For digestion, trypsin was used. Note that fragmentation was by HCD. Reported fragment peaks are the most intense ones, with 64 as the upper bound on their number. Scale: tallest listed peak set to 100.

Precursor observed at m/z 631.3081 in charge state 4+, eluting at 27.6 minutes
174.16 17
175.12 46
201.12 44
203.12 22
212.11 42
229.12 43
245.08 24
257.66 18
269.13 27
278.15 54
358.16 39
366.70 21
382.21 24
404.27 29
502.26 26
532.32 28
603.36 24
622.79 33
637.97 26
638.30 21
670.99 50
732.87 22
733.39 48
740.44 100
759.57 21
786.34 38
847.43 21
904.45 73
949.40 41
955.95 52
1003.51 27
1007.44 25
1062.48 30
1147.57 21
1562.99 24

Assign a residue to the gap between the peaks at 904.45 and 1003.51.
The peaks are 99.06 apart, matching valine (V) with residue mass 99.07.

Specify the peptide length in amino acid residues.
Length: 23 residues.

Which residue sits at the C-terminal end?
Arginine [R].

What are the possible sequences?
NPGIMVGMEEKDAFVGDEAQTKR
How sure: very high, 99%

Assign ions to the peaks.
y1 at 175.12; y3 at 404.27; y4 at 532.32; y5 at 603.36; y6(2+) at 366.70; y7 at 847.43; y8 at 904.45; y9 at 1003.51; y9(2+) at 502.26; y13(2+) at 732.87; y17(2+) at 955.95; b2 at 212.11; b3 at 269.13; b4 at 382.21; y4-H2O(2+) at 257.66; y19-NH3(2+) at 1062.48; internal DE at 245.08